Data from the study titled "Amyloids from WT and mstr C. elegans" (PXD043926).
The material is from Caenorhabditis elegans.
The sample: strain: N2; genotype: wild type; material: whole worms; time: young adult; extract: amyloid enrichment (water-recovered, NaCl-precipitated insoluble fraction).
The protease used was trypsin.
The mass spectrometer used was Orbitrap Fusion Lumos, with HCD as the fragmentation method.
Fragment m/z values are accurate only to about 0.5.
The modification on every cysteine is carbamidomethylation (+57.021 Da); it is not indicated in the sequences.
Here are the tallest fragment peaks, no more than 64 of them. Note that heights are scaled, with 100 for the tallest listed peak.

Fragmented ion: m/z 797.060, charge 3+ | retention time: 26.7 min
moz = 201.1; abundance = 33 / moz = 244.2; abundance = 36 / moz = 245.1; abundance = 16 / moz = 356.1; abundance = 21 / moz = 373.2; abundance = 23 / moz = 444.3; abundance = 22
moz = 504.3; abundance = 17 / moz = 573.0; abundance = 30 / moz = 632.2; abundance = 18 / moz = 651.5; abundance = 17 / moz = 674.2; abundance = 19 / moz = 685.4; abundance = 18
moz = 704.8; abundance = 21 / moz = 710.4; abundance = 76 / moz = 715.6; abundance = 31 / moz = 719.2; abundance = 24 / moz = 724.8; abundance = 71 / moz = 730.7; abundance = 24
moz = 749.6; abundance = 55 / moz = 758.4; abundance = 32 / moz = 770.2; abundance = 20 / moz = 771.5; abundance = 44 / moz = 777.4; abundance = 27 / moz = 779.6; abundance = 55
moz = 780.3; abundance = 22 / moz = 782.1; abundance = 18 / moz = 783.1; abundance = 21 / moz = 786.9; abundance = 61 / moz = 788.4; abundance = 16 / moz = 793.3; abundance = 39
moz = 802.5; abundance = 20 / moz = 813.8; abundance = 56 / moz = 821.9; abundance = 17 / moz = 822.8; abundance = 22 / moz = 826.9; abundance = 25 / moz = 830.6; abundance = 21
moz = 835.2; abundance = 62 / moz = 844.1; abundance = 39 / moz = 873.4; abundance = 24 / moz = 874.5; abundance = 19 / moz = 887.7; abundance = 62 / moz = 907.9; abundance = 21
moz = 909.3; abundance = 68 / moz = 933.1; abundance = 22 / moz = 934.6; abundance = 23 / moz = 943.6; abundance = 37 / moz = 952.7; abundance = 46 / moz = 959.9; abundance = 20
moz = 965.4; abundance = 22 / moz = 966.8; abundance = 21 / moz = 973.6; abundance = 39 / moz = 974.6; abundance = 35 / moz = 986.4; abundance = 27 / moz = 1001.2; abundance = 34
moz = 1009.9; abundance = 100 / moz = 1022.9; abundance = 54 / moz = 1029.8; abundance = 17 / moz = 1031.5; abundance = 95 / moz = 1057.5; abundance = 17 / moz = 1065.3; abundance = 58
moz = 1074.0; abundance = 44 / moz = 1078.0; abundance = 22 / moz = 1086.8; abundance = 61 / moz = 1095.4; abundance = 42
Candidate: SLQDEMQQQDEAIAKLNK(+43.01)EK
Certainty: favoured
Alternative assignments: SLQDEMQQQDEAIAKLNKEK(+43.01) [outside chance]; SLQDEMQQQDEAIAK(+43.01)LNKEK [outside chance]
Protein match: Myosin-4 (unc-54, P02566); Measured neutral mass: 2388.158 Da
Peak annotations, taking the likeliest candidate: b2 = 201.1, b4 = 444.3, y11^2 = 651.5, y5 = 674.2, y12^2 = 715.6, y18^3 = 730.7, y13^2 = 779.6, y6 = 802.5, y7 = 873.4, y15^2 = 909.3, y16^2 = 973.6, y8 = 986.4, y9 or b18^2 = 1057.5, y18^2 = 1095.4